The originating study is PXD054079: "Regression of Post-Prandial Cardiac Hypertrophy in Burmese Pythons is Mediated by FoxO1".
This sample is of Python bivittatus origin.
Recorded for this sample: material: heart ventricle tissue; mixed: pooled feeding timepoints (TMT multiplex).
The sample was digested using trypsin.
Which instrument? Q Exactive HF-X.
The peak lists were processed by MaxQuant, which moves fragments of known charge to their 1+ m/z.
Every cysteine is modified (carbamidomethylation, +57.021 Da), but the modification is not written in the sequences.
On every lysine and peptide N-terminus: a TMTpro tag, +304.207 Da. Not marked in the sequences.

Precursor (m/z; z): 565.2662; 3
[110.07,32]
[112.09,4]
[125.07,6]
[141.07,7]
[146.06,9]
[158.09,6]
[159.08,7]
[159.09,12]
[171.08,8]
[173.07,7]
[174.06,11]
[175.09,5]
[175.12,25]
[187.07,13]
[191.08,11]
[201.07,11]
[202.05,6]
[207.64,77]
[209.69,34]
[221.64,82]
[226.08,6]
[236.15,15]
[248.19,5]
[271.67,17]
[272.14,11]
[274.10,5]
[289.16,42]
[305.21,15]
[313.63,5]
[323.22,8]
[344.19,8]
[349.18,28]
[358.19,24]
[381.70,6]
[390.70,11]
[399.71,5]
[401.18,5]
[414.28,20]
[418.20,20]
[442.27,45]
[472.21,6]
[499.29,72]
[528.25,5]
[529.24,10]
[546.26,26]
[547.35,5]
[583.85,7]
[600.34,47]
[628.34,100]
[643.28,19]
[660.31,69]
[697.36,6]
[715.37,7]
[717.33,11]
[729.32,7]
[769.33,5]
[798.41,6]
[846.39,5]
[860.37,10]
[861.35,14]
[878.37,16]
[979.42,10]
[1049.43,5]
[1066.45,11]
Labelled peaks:
175.12: y1
289.16: y2
418.20: y3
546.26: y4
660.31: y5
878.37: y6
979.42: y7
1066.45: y8
442.27: b1
221.64: b1^2
499.29: b2
628.34: b3
715.37: b4
358.19: b4^2
158.09: y1-NH3
272.14: y2-NH3
401.18: y3-NH3
528.25: y4-H2O
529.24: y4-NH3
643.28: y5-NH3
860.37: y6-H2O
861.35: y6-NH3
1049.43: y8-NH3
697.36: b4-H2O
349.18: b4-H2O^2
798.41: b5-H2O
399.71: b5-H2O^2
414.28: a1
600.34: a3
159.08: int(GE-CO)
187.07: int(GE)
274.10: int(GES)
110.07: immonium H
112.09: immonium R-NH3
159.09: immonium W
305.21: tag ion
ID: HGESTW[Dioxidation]NQENR
Posterior probability: 90%
Elemental formula: C63[13C]7H105N21[15N]2O26; Calculated mass: 1692.7777 Da; Mass error: -0.5 ppm; Explained intensity: 72%; Bond coverage: 10 of 10; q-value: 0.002; Source protein: Phosphoglycerate mutase (PGAM2, A0A9F2MVB1); Residues: 11-21